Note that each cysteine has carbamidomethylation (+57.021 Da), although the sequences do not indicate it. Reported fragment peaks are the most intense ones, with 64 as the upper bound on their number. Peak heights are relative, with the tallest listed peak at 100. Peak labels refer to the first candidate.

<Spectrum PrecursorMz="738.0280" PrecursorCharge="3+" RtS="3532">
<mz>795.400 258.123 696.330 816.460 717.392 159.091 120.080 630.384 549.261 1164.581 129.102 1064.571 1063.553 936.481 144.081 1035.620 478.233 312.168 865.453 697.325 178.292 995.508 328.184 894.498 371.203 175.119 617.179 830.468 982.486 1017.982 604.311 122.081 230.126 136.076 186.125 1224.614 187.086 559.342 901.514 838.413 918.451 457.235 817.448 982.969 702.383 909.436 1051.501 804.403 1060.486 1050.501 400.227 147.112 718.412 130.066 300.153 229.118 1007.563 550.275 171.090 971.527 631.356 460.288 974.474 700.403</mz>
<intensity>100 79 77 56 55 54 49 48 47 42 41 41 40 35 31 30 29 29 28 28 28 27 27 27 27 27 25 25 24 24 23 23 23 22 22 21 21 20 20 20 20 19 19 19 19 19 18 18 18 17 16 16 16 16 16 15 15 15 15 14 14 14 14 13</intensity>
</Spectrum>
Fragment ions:
- 175.119: y1
- 478.233: y4
- 549.261: y5
- 696.330: y6
- 795.400: y7
- 995.508: y9
- 1224.614: y12
- 258.123: b2
- 371.203: b3
- 604.311: y12-17^2
- 230.126: a2
- 120.080: imm F
- 159.091: imm W
Proposed peptide: AWITNSWEASATVVFASTDR (0.90)
Modifications: none
Formula: C99H146N26O32
Calculated monoisotopic mass: 2211.0596 Da
Precursor error: +1.1 ppm
Intensity explained: 32%
Cleavages seen: 9 of 19
Protein: Short-chain specific acyl-CoA dehydrogenase, mitochondrial (Acads, Q07417)
Protein's organism: Mus musculus
Precursor neutral mass: 2211.062 Da
Residues whose order the peaks leave open: A1-W2, T4-E8, A9-A11, T12-V13, S17-D19

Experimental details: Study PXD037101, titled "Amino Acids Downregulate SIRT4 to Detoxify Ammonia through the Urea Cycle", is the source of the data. The sample analysed here came from Mus musculus. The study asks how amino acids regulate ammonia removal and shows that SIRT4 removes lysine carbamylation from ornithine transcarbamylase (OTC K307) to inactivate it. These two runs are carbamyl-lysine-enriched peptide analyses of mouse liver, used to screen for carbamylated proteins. Recorded for this sample: material: liver; extract: carbamyl-lysine peptide immunoenrichment. The protease used was trypsin. Instrument = Orbitrap Fusion Lumos; fragmentation = HCD.